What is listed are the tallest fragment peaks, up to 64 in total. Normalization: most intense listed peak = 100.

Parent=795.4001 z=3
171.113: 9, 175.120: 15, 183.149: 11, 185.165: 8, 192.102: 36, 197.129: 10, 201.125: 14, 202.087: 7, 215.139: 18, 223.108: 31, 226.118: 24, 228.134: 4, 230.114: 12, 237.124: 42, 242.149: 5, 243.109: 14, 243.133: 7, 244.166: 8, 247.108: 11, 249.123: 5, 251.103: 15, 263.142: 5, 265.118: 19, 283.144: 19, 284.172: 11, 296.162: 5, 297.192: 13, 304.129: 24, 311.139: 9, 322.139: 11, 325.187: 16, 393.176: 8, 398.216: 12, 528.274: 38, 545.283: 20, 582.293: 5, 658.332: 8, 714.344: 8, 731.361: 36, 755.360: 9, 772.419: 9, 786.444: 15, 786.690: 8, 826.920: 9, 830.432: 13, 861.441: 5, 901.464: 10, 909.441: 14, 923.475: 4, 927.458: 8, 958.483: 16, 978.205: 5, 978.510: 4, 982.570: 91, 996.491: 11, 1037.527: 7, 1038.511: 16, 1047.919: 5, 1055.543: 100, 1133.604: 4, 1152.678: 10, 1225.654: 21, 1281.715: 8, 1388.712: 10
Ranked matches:
* YTGAFTLNQYGLPGAVWFNHK (almost certain, 99%)
PTMs: none
Elemental formula: C114H158N28O29
Calculated monoisotopic mass: 2383.1750 Da
Matched intensity: 55%
Cleavages seen: 13 of 20
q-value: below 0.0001
Protein match: Alginate export domain-containing protein (MXAN_0219, Q1DFS2)
Position in protein: 463-483
Neutral mass: 2383.178 Da
Annotated peaks:
internal-GL: 171.113
internal-TL-H2O: 197.129
internal-TL: 215.139
internal-PGA: 226.118
internal-LN: 228.134
internal-TGA: 230.114
a2: 237.124
internal-NQ: 243.109
b2-H2O: 247.108
internal-FT: 249.123
b2: 265.118
y2: 284.172
b3-H2O: 304.129
b3: 322.139
internal-GLPG: 325.187
b4: 393.176
y3: 398.216
y9^2: 528.274
y4: 545.283
internal-PGAVWF: 658.332
y5: 731.361
y6: 830.432
y7: 901.464
y8: 958.483
y9-NH3: 1038.511
y9: 1055.543
y11: 1225.654
y12: 1388.712

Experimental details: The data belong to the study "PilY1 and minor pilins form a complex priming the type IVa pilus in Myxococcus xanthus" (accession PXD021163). The sample was sourced from Myxococcus xanthus DK 1622. The sample: strain: DK1622 derivative. The enzyme used for digestion was trypsin. Instrument used: Q Exactive.